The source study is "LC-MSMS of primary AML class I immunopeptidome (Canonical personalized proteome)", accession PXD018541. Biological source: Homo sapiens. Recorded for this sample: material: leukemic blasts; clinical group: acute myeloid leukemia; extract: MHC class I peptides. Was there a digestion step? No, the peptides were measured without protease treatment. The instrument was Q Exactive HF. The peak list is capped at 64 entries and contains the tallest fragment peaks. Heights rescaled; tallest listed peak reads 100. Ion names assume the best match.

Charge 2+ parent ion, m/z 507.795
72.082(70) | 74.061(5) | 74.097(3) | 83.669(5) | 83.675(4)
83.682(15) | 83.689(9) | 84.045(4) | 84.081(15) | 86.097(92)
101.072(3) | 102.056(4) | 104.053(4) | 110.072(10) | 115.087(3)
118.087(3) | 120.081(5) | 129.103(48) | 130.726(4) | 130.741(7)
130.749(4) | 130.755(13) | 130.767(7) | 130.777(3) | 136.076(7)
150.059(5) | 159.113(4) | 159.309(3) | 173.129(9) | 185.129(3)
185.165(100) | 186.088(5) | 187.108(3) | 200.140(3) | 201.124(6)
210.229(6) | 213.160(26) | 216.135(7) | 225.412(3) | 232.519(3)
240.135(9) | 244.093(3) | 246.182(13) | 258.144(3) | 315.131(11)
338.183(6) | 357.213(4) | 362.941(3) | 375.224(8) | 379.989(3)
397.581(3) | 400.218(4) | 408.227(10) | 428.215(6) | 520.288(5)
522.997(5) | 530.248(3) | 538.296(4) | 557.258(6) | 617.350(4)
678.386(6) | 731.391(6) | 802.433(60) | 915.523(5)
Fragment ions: 118.087 = y1, 246.182 = y2, 375.224 = y3, 617.350 = y5, 731.391 = y6, 802.433 = y7, 915.523 = y8, 213.160 = b2, 357.213 = y3-H2O, 185.165 = a2, 185.129 = internal-IA, 186.088 = internal-AN, 240.135 = internal-EK-H2O, 244.093 = internal-NE, 258.144 = internal-EK, 315.131 = internal-ANE, 428.215 = internal-IANE, 72.082 = Imm-V, 84.045 = Imm-E-H2O, 84.081 = Imm-K-NH3, 86.097 = Imm-L/I, 102.056 = Imm-E
Proposed sequence: VIANEIEKV
Estimated probability: 0.99
PTMs: none | Matched intensity: 63% | Bond coverage: 7 of 8 | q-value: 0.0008 | Protein: Apolipoprotein L4 (APOL4, Q9BPW4) | Location: 128-136 | Stretches of unproven order: E5-I6